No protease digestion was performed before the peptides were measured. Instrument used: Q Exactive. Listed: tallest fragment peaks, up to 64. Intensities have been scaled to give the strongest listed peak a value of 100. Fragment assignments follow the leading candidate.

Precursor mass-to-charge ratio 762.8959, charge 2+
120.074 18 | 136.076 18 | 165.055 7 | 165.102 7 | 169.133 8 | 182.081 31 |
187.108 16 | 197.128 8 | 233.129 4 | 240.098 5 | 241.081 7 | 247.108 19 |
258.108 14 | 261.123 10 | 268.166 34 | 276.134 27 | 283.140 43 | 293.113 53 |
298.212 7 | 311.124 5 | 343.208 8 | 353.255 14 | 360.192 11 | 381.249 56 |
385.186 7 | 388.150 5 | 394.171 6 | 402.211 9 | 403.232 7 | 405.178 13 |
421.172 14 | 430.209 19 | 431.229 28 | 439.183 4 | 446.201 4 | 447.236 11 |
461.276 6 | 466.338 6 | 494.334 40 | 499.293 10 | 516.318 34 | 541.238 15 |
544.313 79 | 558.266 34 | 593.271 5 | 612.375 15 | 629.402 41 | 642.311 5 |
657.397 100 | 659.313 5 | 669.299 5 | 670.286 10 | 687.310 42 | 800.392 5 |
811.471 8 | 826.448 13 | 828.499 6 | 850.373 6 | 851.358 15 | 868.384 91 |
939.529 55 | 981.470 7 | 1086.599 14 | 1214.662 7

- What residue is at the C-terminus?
  Y, that is, tyrosine.

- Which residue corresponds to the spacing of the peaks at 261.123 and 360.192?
  Spacing 99.069 -> valine (V), residue mass 99.068.

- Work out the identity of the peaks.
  {"b6": 657.397, "y7": 868.384, "b5": 544.313, "internal PVAL": 381.249, "b9": 939.529, "y2-H2O": 293.113, "internal PGQ": 283.140, "internal PGQFQE": 687.310, "a6": 629.402, "internal PVALI": 494.334, "a5": 516.318, "internal PVA": 268.166, "internal PGQFQ": 558.266, "y1": 182.081, "b4": 431.229, "internal QF": 276.134, "internal PGQF": 430.209, "imm Y": 136.076, "y7-NH3": 851.358, "internal QE": 258.108, "b10": 1086.599, "y3-H2O": 421.172, "internal FQE": 405.178, "b3": 360.192, "b2": 261.123, "b8": 811.471, "internal PV-CO": 169.133, "internal PV": 197.128, "a4": 403.232, "y8": 981.470, "internal ALI": 298.212, "b11": 1214.662, "y7-H2O": 850.373, "y2": 311.124, "internal QE-H2O": 240.098, "a2": 233.129, "y3": 439.183}

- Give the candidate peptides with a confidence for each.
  {"YPVALIPGQFQEY": "99%"}

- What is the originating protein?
  PHD finger protein 10 (PHF10, Q8WUB8), residues 253 to 265.

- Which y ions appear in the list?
  y1, y2, y3, y7 and y8.

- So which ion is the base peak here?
  Assignment for m/z 657.397: b6, i.e. the first 6 residues (YPVALI), charge 1+.